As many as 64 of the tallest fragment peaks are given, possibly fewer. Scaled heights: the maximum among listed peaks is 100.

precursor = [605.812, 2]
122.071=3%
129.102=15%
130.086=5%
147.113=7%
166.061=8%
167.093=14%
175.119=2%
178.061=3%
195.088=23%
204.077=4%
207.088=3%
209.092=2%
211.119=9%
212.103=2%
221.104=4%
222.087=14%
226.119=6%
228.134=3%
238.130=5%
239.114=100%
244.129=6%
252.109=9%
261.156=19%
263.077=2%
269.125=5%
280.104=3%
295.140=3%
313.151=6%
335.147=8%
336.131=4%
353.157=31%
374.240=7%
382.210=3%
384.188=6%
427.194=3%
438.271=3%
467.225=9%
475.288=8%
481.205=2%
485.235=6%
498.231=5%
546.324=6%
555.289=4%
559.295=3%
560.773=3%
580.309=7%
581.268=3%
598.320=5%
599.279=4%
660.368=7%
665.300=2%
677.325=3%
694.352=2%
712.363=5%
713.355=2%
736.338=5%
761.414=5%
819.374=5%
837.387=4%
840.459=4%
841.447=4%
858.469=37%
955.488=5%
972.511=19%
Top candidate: THNPTNATLNK
Conf.: secure, 99%
Modified residues: none
Elemental formula: C50H83N17O18
Explained intensity: 73%
Bond coverage: 10 of 10
Observed mass: 1209.609 Da
Order not shown by the fragments: none
Identified fragments: [(147.113, "y1 +K"), (261.156, "y2 +N"), (374.240, "y3 +L"), (475.288, "y4 +T"), (546.324, "y5 +A"), (660.368, "y6 +N"), (761.414, "y7 +T"), (858.469, "y8 +P"), (972.511, "y9 +N"), (555.289, "y10^2+ +H"), (239.114, "b2 +TH"), (353.157, "b3 +N"), (665.300, "b6 +PTN"), (736.338, "b7 +A"), (837.387, "b8 +T"), (129.102, "y1-18"), (130.086, "y1-17"), (244.129, "y2-17"), (840.459, "y8-18"), (841.447, "y8-17"), (955.488, "y9-17"), (221.104, "b2-18"), (335.147, "b3-18"), (336.131, "b3-17"), (819.374, "b8-18"), (467.225, "b9-17^2+"), (211.119, "a2"), (212.103, "internal NP"), (228.134, "internal LN"), (252.109, "internal HN"), (295.140, "internal NPT-18"), (313.151, "internal NPT"), (384.188, "internal PTNA"), (427.194, "internal NPTN"), (485.235, "internal PTNAT"), (598.320, "internal PTNATL")]

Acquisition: Taxonomy: Homo sapiens. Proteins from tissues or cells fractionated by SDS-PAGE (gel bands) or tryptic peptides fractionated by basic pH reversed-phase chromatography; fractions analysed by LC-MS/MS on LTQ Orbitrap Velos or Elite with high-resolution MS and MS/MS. The sample: clinical group: histologically normal; time: adult; material: monocytes; extract: basic reversed-phase peptide fractionation; method: basic reversed-phase fractionation, LTQ Orbitrap Elite; fraction: 14. Fragmentation type: HCD.